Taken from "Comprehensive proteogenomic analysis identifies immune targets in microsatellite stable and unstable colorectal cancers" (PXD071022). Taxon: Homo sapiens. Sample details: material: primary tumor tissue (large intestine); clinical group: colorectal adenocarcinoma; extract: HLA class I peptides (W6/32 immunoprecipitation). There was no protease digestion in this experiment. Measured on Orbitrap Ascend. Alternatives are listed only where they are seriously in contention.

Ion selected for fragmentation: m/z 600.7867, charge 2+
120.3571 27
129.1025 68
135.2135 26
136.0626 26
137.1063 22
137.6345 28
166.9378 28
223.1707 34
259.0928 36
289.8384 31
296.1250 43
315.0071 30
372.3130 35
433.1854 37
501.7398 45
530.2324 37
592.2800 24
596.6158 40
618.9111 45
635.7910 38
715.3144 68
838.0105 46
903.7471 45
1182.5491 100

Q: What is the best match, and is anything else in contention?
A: EEVKANPHNY (almost certain)

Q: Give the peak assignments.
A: 715.3144 y_6, 501.7398 b_9-NH3^2, 296.1250 y_2, 433.1854 y_3, 530.2324 y_4, 259.0928 b_2, 592.2800 prec-NH3^2